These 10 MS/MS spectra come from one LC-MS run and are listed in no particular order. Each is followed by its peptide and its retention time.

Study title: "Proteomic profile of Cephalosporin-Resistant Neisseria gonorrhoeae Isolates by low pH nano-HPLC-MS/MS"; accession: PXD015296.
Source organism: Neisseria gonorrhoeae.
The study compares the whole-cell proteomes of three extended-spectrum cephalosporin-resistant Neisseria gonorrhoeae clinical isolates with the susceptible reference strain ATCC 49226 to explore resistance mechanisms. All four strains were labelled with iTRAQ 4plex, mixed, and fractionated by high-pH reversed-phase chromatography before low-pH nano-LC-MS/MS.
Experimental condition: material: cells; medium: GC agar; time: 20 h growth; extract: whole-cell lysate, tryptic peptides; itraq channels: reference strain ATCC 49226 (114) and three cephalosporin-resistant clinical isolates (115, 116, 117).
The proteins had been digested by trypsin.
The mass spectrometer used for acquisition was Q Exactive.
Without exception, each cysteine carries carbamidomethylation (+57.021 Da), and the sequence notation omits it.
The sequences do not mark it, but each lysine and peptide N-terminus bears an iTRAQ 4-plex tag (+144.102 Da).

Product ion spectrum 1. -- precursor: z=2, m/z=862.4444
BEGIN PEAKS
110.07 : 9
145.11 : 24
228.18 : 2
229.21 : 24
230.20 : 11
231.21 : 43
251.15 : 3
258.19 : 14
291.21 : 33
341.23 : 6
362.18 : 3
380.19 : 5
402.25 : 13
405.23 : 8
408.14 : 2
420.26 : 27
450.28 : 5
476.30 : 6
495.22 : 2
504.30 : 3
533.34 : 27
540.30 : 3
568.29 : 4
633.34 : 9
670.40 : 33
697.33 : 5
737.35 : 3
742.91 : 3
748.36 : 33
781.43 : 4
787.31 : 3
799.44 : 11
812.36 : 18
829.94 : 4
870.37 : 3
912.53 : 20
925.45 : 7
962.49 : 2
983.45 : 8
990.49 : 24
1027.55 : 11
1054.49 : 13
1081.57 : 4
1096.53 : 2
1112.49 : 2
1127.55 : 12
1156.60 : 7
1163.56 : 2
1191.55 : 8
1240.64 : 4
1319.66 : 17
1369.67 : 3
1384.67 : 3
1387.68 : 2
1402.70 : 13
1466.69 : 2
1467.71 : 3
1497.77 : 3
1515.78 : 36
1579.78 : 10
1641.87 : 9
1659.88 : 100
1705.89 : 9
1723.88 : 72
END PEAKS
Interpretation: LM[+15.9949]YEDLEHLEK
How sure: 99%
Alternatives: nothing close
Ion assignments: 110.07 [imm. H], 145.11 [intact tag], 230.20 [a1], 258.19 [b1], 291.21 [y1], 341.23 [b2-CH4SO], 362.18 [LEH-H2O internal], 380.19 [LEH internal], 402.25 [y2-H2O], 405.23 [b2], 408.14 [YED internal], 420.26 [y2], 495.22 [DLEH internal], 504.30 [b3-CH4SO], 533.34 [y3], 540.30 [a3], 568.29 [b3], 633.34 [b4-CH4SO], 670.40 [y4], 697.33 [b4], 748.36 [b5-CH4SO], 781.43 [y5-H2O], 799.44 [y5], 812.36 [b5], 912.53 [y6], 925.45 [b6], 990.49 [b7-CH4SO], 1027.55 [y7], 1054.49 [b7], 1127.55 [b8-CH4SO], 1156.60 [y8], 1163.56 [a8], 1191.55 [b8], 1319.66 [y9], 1369.67 [b10-CH4SO], 1402.70 [y10-CH4SO], 1466.69 [y10], 1723.88 [prec]
tR = 61.0 min

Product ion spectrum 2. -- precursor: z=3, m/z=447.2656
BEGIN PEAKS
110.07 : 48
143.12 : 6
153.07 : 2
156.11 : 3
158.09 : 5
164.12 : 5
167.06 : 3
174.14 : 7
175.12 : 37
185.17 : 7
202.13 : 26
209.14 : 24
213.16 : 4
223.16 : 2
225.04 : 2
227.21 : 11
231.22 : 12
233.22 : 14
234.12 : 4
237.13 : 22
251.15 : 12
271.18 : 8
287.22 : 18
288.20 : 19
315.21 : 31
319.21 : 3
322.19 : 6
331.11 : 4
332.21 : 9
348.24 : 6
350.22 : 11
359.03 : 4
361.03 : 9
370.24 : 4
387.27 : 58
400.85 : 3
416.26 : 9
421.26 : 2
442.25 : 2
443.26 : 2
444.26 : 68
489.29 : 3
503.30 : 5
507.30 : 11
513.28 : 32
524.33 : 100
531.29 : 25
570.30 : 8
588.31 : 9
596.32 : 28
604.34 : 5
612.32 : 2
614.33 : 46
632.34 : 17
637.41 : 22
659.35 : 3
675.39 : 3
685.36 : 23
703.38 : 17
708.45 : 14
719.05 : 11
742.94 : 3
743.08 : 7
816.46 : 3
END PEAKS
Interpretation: GIESTALHVLR
How sure: 99%
Alternatives: nothing close
Ion assignments: 110.07 [imm. H], 158.09 [y1-NH3], 174.14 [a1], 175.12 [y1], 185.17 [VL-CO internal], 202.13 [b1], 209.14 [HV-CO internal], 213.16 [VL internal], 223.16 [LH-CO internal], 237.13 [HV internal], 251.15 [LH internal], 271.18 [y2-NH3], 287.22 [a2], 288.20 [y2], 315.21 [b2], 319.21 [y5²⁺], 322.19 [ALH internal], 350.22 [LHV internal], 370.24 [y3-NH3], 387.27 [y3], 416.26 [a3], 421.26 [ALHV internal], 444.26 [b3], 507.30 [y4-NH3], 513.28 [b4-H2O], 524.33 [y4], 531.29 [b4], 604.34 [a5], 614.33 [b5-H2O], 632.34 [b5], 637.41 [y5], 685.36 [b6-H2O], 703.38 [b6], 708.45 [y6], 816.46 [b7]
tR = 57.4 min

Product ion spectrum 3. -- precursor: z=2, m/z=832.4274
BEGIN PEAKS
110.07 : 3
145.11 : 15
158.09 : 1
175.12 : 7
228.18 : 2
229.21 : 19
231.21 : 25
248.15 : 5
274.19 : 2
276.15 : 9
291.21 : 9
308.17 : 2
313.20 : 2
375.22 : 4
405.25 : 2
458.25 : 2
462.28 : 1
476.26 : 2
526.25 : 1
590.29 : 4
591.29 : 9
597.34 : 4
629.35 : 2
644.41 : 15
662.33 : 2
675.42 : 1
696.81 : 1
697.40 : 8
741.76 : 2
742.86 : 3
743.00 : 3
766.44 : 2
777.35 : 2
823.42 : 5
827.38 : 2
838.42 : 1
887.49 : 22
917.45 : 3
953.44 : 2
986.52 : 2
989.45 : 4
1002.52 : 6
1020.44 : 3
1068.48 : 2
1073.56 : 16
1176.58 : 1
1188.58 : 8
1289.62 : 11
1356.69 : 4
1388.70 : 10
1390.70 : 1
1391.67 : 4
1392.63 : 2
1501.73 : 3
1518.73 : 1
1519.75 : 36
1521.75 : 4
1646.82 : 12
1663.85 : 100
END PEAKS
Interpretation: MVTDADGADISVAVR
How sure: 99%
Alternatives: nothing close
Ion assignments: 145.11 [intact tag], 158.09 [y1-NH3], 175.12 [y1], 248.15 [a1], 274.19 [y2], 276.15 [b1], 375.22 [b2], 458.25 [b3-H2O], 476.26 [b3], 591.29 [b4], 644.41 [y6], 662.33 [b5], 777.35 [b6], 823.42 [prec-H2O²⁺], 887.49 [y9], 1002.52 [y10], 1020.44 [b9], 1073.56 [y11], 1188.58 [y12], 1289.62 [y13], 1388.70 [y14], 1663.85 [prec]
tR = 60.7 min

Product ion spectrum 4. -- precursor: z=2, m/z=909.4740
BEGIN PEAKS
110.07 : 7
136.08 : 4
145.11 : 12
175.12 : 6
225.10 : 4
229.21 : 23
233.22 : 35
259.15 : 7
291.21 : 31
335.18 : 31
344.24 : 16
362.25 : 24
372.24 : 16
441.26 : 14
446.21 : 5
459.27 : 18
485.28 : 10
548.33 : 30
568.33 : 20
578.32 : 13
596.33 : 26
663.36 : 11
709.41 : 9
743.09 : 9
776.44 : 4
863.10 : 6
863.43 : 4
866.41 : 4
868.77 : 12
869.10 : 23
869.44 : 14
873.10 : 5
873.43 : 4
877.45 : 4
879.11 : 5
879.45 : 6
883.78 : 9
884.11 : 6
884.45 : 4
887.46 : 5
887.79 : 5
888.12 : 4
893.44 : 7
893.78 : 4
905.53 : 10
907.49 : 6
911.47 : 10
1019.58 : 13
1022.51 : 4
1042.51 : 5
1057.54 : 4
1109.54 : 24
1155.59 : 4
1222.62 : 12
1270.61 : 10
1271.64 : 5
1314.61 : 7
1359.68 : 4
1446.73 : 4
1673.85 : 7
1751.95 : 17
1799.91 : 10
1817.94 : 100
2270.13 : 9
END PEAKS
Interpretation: GGLSHISDMIDWAK
How sure: 99%
Alternatives: nothing close
Ion assignments: 110.07 [imm. H], 145.11 [intact tag], 225.10 [SH internal], 259.15 [b2], 291.21 [y1], 344.24 [a3], 362.25 [y2], 372.24 [b3], 441.26 [b4-H2O], 459.27 [b4], 548.33 [y3], 568.33 [a5], 578.32 [b5-H2O], 596.33 [b5], 663.36 [y4], 709.41 [b6], 776.44 [y5], 893.44 [b8-H2O], 907.49 [y6], 911.47 [b8], 1022.51 [y7], 1042.51 [b9], 1109.54 [y8], 1155.59 [b10], 1222.62 [y9], 1270.61 [b11], 1359.68 [y10], 1446.73 [y11], 1817.94 [prec]
tR = 80.2 min

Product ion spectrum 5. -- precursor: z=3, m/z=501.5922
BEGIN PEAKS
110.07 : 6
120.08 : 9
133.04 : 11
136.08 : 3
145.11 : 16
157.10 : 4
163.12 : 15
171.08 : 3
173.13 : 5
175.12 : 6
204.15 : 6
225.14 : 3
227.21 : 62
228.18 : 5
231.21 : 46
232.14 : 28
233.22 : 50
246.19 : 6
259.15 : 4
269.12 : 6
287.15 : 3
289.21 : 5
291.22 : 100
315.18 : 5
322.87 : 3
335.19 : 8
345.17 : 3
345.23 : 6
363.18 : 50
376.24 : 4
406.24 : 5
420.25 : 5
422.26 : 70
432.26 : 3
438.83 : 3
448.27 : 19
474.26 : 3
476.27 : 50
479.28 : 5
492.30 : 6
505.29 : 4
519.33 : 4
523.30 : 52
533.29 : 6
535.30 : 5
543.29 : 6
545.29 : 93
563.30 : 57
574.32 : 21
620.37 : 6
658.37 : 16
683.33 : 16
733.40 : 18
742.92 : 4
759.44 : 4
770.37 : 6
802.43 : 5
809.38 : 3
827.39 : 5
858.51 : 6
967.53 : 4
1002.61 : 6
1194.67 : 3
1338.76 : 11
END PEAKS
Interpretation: SMISLGSCTMK
How sure: 99%
Alternatives: nothing close
Ion assignments: 133.04 [imm. C(cam)], 145.11 [intact tag], 204.15 [a1], 232.14 [b1], 291.22 [y1], 335.19 [a2], 345.17 [b2-H2O], 363.18 [b2], 422.26 [y2], 448.27 [a3], 476.27 [b3], 505.29 [y3-H2O], 523.30 [y3], 535.30 [a4], 545.29 [b4-H2O], 563.30 [b4], 658.37 [b5-H2O], 683.33 [y4], 733.40 [b6], 770.37 [y5], 802.43 [b7-H2O], 809.38 [y6-H2O], 827.39 [y6]
tR = 55.0 min

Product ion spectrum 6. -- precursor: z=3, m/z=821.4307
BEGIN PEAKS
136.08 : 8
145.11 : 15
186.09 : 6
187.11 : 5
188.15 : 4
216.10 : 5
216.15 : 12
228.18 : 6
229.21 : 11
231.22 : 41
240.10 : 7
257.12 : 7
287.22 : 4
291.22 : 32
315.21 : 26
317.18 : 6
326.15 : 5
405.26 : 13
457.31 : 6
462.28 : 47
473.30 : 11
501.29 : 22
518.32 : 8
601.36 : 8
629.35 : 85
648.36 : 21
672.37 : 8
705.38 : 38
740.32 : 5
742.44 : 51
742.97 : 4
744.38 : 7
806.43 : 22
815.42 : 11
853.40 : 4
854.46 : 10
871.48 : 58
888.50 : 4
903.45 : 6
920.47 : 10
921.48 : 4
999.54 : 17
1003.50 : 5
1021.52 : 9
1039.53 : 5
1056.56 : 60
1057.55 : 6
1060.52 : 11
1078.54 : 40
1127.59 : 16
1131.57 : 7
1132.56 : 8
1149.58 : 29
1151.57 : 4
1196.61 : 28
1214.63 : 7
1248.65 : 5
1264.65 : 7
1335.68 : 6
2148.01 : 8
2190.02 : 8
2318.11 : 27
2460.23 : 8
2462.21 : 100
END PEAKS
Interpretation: AVWQLEQGASVAGTNTGWGNK
How sure: 99%
Alternatives: nothing close
Ion assignments: 145.11 [intact tag], 186.09 [QG internal], 187.11 [SV internal], 188.15 [a1], 216.10 [TN internal], 216.15 [b1], 257.12 [QGA internal], 287.22 [a2], 291.22 [y1], 315.21 [b2], 405.26 [y2], 462.28 [y3], 473.30 [a3], 501.29 [b3], 601.36 [a4], 629.35 [b4], 648.36 [y4], 705.38 [y5], 742.44 [b5], 806.43 [y6], 815.42 [prec-H2O³⁺], 871.48 [b6], 903.45 [y7-NH3], 920.47 [y7], 999.54 [b7], 1003.50 [y8-H2O], 1021.52 [y8], 1039.53 [b8-NH3], 1056.56 [b8], 1060.52 [y9-H2O], 1078.54 [y9], 1127.59 [b9], 1131.57 [y10-H2O], 1132.56 [y10-NH3], 1149.58 [y10], 1196.61 [b10-H2O], 1214.63 [b10], 1248.65 [y11], 1335.68 [y12]
tR = 118.0 min

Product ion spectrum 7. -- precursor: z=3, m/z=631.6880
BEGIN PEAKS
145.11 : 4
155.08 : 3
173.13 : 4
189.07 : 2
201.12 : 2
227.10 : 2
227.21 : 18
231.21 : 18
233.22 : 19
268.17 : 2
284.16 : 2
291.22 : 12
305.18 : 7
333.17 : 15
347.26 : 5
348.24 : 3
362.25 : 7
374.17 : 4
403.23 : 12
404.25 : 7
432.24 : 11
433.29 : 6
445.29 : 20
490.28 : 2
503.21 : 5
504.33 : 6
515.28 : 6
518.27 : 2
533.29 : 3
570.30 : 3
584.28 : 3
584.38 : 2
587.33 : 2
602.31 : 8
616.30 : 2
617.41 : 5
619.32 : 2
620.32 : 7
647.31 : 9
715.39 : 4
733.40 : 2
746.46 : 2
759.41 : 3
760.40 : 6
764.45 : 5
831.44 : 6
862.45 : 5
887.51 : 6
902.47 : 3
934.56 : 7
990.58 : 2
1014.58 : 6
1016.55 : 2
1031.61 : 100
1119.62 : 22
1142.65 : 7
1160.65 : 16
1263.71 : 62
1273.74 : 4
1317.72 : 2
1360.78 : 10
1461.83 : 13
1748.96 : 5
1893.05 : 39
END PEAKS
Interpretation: GMVTSIEPGLYRPGK
How sure: 99%
Alternatives: nothing close
Ion assignments: 145.11 [intact tag], 155.08 [PG internal], 173.13 [VT-CO internal], 201.12 [VT internal], 227.10 [EP internal], 268.17 [PGL internal], 291.22 [y1], 305.18 [a2], 333.17 [b2], 348.24 [y2], 404.25 [a3], 432.24 [b3], 445.29 [y3], 490.28 [GLYR internal], 515.28 [b4-H2O], 533.29 [b4], 587.33 [PGLYR internal], 602.31 [b5-H2O], 620.32 [b5], 715.39 [b6-H2O], 733.40 [b6], 764.45 [y5], 862.45 [b7], 934.56 [y7], 1014.58 [y8-NH3], 1031.61 [y8], 1142.65 [y9-H2O], 1160.65 [y9], 1273.74 [y10], 1360.78 [y11], 1461.83 [y12], 1893.05 [prec]
tR = 56.1 min

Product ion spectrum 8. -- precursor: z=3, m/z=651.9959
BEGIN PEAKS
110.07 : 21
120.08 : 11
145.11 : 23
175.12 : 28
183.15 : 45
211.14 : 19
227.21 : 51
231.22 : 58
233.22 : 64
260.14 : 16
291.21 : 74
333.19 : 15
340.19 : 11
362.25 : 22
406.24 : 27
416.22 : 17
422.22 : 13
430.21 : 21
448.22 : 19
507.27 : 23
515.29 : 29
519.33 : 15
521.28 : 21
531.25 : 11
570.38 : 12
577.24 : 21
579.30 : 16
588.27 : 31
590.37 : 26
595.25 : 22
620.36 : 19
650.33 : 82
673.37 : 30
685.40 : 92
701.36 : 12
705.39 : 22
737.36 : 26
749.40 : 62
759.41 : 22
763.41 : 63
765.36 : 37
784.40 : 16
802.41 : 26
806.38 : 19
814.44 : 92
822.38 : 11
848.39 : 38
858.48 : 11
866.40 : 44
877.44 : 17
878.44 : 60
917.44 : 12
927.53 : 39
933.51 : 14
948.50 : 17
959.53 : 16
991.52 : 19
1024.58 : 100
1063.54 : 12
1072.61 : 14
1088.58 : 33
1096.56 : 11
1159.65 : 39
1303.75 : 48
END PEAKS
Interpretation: DTSM[+15.9949]GLTPLEGLVM[+15.9949]GTR
How sure: 99%
Alternatives: nothing close
Ion assignments: 145.11 [intact tag], 175.12 [y1], 260.14 [b1], 333.19 [y3], 340.19 [PLE internal], 416.22 [y4-CH4SO], 430.21 [b3-H2O], 448.22 [b3], 515.29 [y5-CH4SO], 531.25 [b4-CH4SO], 577.24 [b4-H2O], 579.30 [y5], 588.27 [b5-CH4SO], 595.25 [b4], 685.40 [y7-CH4SO], 701.36 [b6-CH4SO], 737.36 [a6], 749.40 [y7], 765.36 [b6], 802.41 [b7-CH4SO], 814.44 [y8-CH4SO], 848.39 [b7-H2O], 866.40 [b7], 878.44 [y8], 927.53 [y9-CH4SO], 991.52 [y9], 1024.58 [y10-CH4SO], 1088.58 [y10]
tR = 76.5 min

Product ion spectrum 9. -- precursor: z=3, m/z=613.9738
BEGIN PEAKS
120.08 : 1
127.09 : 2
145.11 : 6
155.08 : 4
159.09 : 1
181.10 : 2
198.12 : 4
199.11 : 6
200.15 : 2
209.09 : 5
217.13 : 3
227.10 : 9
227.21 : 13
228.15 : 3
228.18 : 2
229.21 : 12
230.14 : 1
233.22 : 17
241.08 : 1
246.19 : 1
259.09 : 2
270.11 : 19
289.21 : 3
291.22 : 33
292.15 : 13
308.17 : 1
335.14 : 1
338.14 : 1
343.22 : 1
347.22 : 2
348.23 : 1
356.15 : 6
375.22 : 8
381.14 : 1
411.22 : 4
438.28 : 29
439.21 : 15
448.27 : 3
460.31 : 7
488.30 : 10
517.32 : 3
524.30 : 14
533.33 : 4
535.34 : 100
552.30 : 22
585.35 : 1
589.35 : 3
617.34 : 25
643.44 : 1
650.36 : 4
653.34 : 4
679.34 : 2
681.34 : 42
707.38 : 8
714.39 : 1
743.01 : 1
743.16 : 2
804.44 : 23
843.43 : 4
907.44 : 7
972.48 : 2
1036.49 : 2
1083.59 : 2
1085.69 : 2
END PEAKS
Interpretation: M[+15.9949]FIEPEEPGDPFK
How sure: 99%
Alternatives: nothing close
Ion assignments: 120.08 [imm. F], 127.09 [PG-CO internal], 145.11 [intact tag], 155.08 [PG internal], 199.11 [EP-CO internal], 209.09 [EP-H2O internal], 227.10 [EP internal], 241.08 [EE-H2O internal], 259.09 [EE internal], 270.11 [PGD internal], 291.22 [y1], 292.15 [b1], 338.14 [EPE-H2O internal], 356.15 [EPE internal], 375.22 [b2-CH4SO], 411.22 [a2], 438.28 [y2], 439.21 [b2], 488.30 [b3-CH4SO], 524.30 [a3], 535.34 [y3], 552.30 [b3], 617.34 [b4-CH4SO], 650.36 [y4], 653.34 [a4], 681.34 [b4], 707.38 [y5], 714.39 [b5-CH4SO], 804.44 [y6], 843.43 [b6-CH4SO], 907.44 [b6], 972.48 [b7-CH4SO]
tR = 67.7 min

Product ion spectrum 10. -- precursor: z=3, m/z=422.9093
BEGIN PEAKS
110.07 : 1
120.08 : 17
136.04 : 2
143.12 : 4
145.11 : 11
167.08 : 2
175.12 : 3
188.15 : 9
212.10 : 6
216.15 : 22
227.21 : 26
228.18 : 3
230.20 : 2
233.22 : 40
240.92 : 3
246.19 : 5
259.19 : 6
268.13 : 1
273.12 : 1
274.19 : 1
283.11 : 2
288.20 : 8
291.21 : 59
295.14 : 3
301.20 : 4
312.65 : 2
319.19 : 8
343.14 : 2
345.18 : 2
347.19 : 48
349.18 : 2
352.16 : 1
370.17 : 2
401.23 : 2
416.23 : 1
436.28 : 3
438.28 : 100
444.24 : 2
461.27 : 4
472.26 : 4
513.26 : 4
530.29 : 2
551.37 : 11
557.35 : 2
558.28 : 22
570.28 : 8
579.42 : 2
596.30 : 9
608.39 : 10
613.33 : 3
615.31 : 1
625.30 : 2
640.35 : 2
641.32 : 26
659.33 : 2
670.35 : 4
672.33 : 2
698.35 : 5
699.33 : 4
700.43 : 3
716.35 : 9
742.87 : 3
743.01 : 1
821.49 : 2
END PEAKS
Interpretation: AMPNTGIFK
How sure: 99%
Alternatives: nothing close
Ion assignments: 120.08 [imm. F], 145.11 [intact tag], 188.15 [a1], 212.10 [PN internal], 216.15 [b1], 273.12 [NTG internal], 274.19 [y1-NH3], 291.21 [y1], 319.19 [a2], 343.14 [MPN internal], 347.19 [b2], 370.17 [PNTG internal], 438.28 [y2], 444.24 [b3], 530.29 [a4], 551.37 [y3], 558.28 [b4], 608.39 [y4], 641.32 [b5-H2O], 659.33 [b5], 698.35 [b6-H2O], 699.33 [b6-NH3], 716.35 [b6]
tR = 52.5 min